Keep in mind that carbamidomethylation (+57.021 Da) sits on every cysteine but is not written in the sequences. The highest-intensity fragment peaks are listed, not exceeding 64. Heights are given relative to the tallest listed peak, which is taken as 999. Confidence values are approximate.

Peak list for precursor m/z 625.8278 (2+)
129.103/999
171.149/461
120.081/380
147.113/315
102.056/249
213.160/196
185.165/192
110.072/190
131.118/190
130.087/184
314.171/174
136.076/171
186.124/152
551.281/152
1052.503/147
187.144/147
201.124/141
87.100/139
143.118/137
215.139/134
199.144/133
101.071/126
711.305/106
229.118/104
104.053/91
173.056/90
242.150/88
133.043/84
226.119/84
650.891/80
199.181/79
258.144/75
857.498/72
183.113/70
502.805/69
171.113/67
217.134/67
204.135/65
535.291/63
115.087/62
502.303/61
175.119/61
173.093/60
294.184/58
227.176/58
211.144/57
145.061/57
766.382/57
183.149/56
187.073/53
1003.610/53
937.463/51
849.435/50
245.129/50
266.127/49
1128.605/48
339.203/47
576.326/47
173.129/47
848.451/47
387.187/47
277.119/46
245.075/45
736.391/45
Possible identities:
1. VVDLLCP[Oxidation]YQK, moderate
Neutral mass: 1249.641 Da
Peaks accounted for:
immonium Q	101.071
y1-H2O+	129.103
y1-NH3+	130.087
immonium C(cam)	133.043
immonium Y	136.076
y1+	147.113
a2+	171.149
b2+	199.144
y2-NH3+	258.144
b3+	314.171
y4+	551.281
y5+	711.305
y7+	937.463
y8+	1052.503

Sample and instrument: The study covers Anaerostipes caccae and Pseudoramibacter alactolyticus. Sample details: material: cells; time: mid-exponential phase. Enzyme: trypsin. Instrument = Q Exactive; fragmentation = HCD.